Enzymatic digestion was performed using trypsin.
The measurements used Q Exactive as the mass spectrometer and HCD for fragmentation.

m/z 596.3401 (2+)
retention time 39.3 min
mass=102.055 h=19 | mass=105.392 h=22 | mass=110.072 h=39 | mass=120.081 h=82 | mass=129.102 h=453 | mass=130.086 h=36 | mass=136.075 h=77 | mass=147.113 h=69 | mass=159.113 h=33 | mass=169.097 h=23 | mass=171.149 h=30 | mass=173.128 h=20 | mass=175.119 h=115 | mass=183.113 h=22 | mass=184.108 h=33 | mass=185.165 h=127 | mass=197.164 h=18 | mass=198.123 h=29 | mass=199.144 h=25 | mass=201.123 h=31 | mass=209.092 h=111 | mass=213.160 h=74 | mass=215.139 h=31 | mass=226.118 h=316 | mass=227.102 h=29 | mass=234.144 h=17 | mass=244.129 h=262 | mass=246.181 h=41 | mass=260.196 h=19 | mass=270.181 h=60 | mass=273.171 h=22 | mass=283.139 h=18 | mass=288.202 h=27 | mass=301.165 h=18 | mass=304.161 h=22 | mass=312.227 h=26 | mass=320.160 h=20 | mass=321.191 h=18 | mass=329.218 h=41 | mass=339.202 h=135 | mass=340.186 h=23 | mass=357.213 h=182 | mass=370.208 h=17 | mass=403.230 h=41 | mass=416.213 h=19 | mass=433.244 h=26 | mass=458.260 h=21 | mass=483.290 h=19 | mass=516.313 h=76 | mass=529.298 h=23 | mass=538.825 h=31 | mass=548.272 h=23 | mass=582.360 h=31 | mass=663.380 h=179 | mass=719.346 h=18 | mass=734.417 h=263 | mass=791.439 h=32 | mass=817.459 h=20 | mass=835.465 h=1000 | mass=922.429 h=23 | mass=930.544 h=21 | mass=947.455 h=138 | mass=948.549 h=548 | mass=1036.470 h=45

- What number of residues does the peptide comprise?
  Number of residues: 10.

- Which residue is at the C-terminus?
  Arginine, i.e. R.

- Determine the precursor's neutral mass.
  1190.666 Da, where the mass equals 2 times (m/z − 1.00728).

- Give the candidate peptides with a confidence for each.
  DKITAFIVER, probability 99%

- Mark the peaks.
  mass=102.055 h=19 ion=imm. E | mass=105.392 h=22 ion=? | mass=110.072 h=39 ion=? | mass=120.081 h=82 ion=imm. F | mass=129.102 h=453 ion=? | mass=130.086 h=36 ion=? | mass=136.075 h=77 ion=? | mass=147.113 h=69 ion=? | mass=159.113 h=33 ion=? | mass=169.097 h=23 ion=? | mass=171.149 h=30 ion=? | mass=173.128 h=20 ion=? | mass=175.119 h=115 ion=y1 | mass=183.113 h=22 ion=? | mass=184.108 h=33 ion=? | mass=185.165 h=127 ion=internal IV-CO | mass=197.164 h=18 ion=? | mass=198.123 h=29 ion=? | mass=199.144 h=25 ion=? | mass=201.123 h=31 ion=? | mass=209.092 h=111 ion=? | mass=213.160 h=74 ion=internal IV | mass=215.139 h=31 ion=internal IT | mass=226.118 h=316 ion=b2-H2O | mass=227.102 h=29 ion=b2-NH3 | mass=234.144 h=17 ion=? | mass=244.129 h=262 ion=b2 | mass=246.181 h=41 ion=? | mass=260.196 h=19 ion=? | mass=270.181 h=60 ion=? | mass=273.171 h=22 ion=? | mass=283.139 h=18 ion=? | mass=288.202 h=27 ion=? | mass=301.165 h=18 ion=? | mass=304.161 h=22 ion=y2 | mass=312.227 h=26 ion=? | mass=320.160 h=20 ion=internal TAF | mass=321.191 h=18 ion=? | mass=329.218 h=41 ion=a3 | mass=339.202 h=135 ion=b3-H2O | mass=340.186 h=23 ion=b3-NH3 | mass=357.213 h=182 ion=b3 | mass=370.208 h=17 ion=? | mass=403.230 h=41 ion=y3 | mass=416.213 h=19 ion=? | mass=433.244 h=26 ion=internal ITAF | mass=458.260 h=21 ion=b4 | mass=483.290 h=19 ion=? | mass=516.313 h=76 ion=y4 | mass=529.298 h=23 ion=b5 | mass=538.825 h=31 ion=y9²⁺ | mass=548.272 h=23 ion=? | mass=582.360 h=31 ion=? | mass=663.380 h=179 ion=y5 | mass=719.346 h=18 ion=? | mass=734.417 h=263 ion=y6 | mass=791.439 h=32 ion=? | mass=817.459 h=20 ion=y7-H2O | mass=835.465 h=1000 ion=y7 | mass=922.429 h=23 ion=? | mass=930.544 h=21 ion=y8-H2O | mass=947.455 h=138 ion=? | mass=948.549 h=548 ion=y8 | mass=1036.470 h=45 ion=?

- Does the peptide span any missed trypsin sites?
  After K2; 1 in total.

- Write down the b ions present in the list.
  b2, b3, b4 and b5.

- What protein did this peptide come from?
  Complex I assembly factor ACAD9, mitochondrial (ACAD9, Q9H845), residues 240 to 249.